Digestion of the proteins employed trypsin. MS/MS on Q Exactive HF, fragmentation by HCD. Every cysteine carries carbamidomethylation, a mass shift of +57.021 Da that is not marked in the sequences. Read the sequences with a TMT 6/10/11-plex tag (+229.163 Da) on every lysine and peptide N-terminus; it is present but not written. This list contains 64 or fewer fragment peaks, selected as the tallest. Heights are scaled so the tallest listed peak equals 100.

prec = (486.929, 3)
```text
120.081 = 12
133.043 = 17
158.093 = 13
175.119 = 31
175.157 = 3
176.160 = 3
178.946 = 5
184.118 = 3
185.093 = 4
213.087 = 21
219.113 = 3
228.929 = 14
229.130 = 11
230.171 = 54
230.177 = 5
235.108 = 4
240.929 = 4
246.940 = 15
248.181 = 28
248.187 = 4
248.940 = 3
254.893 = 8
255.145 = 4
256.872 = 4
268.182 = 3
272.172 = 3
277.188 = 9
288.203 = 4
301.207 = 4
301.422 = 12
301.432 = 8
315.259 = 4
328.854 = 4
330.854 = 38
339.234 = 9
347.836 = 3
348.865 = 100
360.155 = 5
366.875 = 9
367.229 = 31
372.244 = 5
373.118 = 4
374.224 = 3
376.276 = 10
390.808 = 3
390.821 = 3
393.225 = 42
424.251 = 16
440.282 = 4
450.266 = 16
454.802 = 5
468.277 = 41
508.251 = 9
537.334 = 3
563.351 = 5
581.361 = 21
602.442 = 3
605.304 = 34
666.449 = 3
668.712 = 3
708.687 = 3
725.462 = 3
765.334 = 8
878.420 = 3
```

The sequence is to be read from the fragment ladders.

From precursor m/z 486.929 and charge 3+, the neutral mass comes to 1457.765 Da.

y fragments, read from the C-terminus, starting with one water and one proton (19.018):
y1 175.119: +156.101 = R
y3 393.225: +218.106 = a gap consistent with A + F
y4 508.251: +115.026 = D
y5 605.304: +97.053 = P
y6 765.334: +160.030 = C(+57.02)
y7 878.420: +113.086 = L/I
Taking the last y ion from MH+ leaves 580.35 = a stretch that the mass alone does not identify

The b series is read from the N-terminus and starts from a proton (1.007):
b1 367.229: +366.222 = H with the terminal +229.16
b2 468.277: +101.048 = T
b3 581.361: +113.084 = L/I

These steps get as far as HTLLCPD<gap 218.106>R, leaving the gaps open. Read L as L or I.

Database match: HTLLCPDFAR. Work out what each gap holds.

FA weighs 218.106, for the gap of 218.106.
Peptide mass: 1457.765 Da (calculated).

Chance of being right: 99%
Labelled peaks: 175.119 [y1] | 393.225 [y3] | 508.251 [y4] | 605.304 [y5] | 765.334 [y6] | 878.420 [y7] | 367.229 [b1] | 184.118 [b1^2+] | 468.277 [b2] | 581.361 [b3] | 158.093 [y1-NH3] | 229.130 [y2-NH3] | 450.266 [b2-H2O] | 563.351 [b3-H2O] | 339.234 [a1] | 440.282 [a2] | 360.155 [internal-PDF] | 373.118 [internal-CPD] | 120.081 [immonium F] | 133.043 [immonium C(cam)] | 230.171 [intact tag]